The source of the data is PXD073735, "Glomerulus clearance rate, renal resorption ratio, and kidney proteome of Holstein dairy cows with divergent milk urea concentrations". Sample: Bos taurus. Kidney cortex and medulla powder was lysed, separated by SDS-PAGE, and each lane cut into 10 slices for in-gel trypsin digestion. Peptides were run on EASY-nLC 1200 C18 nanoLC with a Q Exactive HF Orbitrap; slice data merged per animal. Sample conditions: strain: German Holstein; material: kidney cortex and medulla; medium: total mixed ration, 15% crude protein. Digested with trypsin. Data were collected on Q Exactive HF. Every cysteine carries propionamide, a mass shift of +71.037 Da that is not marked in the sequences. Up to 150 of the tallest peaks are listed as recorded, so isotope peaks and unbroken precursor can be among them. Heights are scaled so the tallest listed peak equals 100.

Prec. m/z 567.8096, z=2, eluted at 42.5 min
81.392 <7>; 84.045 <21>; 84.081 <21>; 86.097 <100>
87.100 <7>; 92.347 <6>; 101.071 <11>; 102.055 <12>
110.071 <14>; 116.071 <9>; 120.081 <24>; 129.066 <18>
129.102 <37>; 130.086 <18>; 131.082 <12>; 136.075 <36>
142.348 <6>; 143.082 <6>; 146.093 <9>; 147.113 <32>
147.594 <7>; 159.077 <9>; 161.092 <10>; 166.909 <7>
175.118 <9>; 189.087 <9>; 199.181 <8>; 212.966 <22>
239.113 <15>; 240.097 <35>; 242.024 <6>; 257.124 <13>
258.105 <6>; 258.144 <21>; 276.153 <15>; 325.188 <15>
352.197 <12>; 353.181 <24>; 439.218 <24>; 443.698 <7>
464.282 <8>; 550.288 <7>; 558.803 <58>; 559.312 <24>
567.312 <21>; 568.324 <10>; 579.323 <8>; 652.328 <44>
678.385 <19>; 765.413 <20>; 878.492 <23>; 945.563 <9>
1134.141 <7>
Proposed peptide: QQLINVYEK - 99%
Calculated monoisotopic mass: 1133.6081 Da | Precursor error: -3.0 ppm | Share of listed intensity explained: 67% | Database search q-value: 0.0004 | Protein match: PGM2L1 protein (PGM2L1, A5PKH8) | Residues: 473-481 | Measured neutral mass: 1133.605 Da | Residues whose order the peaks leave open: N5-V6
Peak identities: immonium E-H2O (84.045) | immonium K-NH3 (84.081) | immonium L/I (86.097) | immonium L/I isotope (87.100) | a1 (101.071) | immonium E (102.055) | y1-H2O (129.102) | y1-NH3 (130.086) | immonium Y (136.075) | y1 (147.113) | b2-H2O (239.113) | b2-NH3 (240.097) | b2 (257.124) | y2-H2O (258.144) | y2 (276.153) | b3-H2O (352.197) | b3-NH3 (353.181) | y3 (439.218) | precursor-H2O²⁺ (558.803) | b5-H2O (579.323) | y5 (652.328) | b6-H2O (678.385) | y6 (765.413) | y7 (878.492)